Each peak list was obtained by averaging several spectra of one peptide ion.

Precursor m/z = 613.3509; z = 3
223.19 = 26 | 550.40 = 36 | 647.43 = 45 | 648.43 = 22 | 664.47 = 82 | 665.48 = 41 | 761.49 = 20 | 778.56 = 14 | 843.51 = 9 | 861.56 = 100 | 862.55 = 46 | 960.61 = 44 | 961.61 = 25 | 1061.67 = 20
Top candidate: HISLVNLTVTLNIEGSK, probability 90%
Molecular formula: C81H140N22O26 | Intensity explained: 94% | Backbone bonds with an ion: 6 of 16
Fragment matches:
647.43,y6
861.56,y8
960.61,y9
1061.67,y10
550.40,b5
664.47,b6
843.51,y8-H2O
223.19,a2
648.43,y6 iso1
665.48,b6 iso1
862.55,y8 iso1
961.61,y9 iso1

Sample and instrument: The sample is from Zea mays. Fragment ions were generated by HCD. The fragment scans are low resolution (about ±0.5 m/z).